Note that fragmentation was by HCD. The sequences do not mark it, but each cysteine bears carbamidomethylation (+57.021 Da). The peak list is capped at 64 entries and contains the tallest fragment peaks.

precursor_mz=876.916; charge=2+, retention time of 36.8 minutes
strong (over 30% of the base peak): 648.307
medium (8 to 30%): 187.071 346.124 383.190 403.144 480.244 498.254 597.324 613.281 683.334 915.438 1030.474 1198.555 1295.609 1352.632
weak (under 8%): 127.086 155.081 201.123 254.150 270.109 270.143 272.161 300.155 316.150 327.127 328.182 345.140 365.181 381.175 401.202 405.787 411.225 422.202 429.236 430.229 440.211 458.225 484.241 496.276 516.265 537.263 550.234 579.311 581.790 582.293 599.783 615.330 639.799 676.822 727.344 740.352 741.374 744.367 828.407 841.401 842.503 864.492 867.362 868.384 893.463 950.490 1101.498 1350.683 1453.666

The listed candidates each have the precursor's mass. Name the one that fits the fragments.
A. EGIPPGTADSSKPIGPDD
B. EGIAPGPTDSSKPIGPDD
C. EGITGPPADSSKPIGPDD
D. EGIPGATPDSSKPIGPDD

Option: C; peptide: EGITGPPADSSKPIGPDD. For the b and y ions, the match counts are 14 for A, 13 for B, 21 for C and 13 for D.

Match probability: 0.99
Annotation: {"346.124": "y3+", "403.144": "y4+", "613.281": "y6+", "741.374": "y7+", "828.407": "y8+", "915.438": "y9+", "1030.474": "y10+", "1101.498": "y11+", "1198.555": "y12+", "599.783": "y12++", "1295.609": "y13+", "648.307": "y13++", "1352.632": "y14+", "676.822": "y14++", "1453.666": "y15+", "727.344": "y15++", "187.071": "b2+", "300.155": "b3+", "401.202": "b4+", "458.225": "b5+", "1350.683": "b14+", "639.799": "y13-NH3++", "383.190": "b4-H2O+", "440.211": "b5-H2O+", "537.263": "b6-H2O+", "744.367": "b16-NH3++", "272.161": "a3+", "430.229": "a5+", "127.086": "int(GP-CO)", "155.081": "int(GP)", "270.109": "int(GPD)", "381.175": "int(PPAD)", "480.244": "int(PIGPD)"}